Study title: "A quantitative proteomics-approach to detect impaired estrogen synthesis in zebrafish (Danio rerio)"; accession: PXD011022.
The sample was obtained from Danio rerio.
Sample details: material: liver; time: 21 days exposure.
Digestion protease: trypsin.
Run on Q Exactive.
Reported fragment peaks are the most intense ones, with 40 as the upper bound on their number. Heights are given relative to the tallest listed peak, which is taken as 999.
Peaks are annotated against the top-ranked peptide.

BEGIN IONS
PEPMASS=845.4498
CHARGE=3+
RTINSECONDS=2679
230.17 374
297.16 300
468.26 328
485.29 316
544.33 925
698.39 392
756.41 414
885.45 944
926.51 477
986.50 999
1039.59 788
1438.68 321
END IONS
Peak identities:
y5 485.29
y7 698.39
y9 926.51
y10 1039.59
b3 544.33
b5 756.41
b6 885.45
b7 986.50
y5-NH3 468.26
internal PAQ 297.16
whole tag 230.17
Sequences that fit:
* [TMT6plex]-VTNPDETPAQNVIVEVNPGGVR (confidence 0.90)
Formula: C106[13C]4H181N30[15N]O37
Calculated mass: 2533.3339 Da
Precursor mass error: -2.5 ppm
Share of listed intensity explained: 95%
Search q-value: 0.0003
Source protein: Complement C3a.1 precursor (c3a.1, A0A8M1P7C1)
Organism: Danio rerio
Termini: one end was not made by the enzyme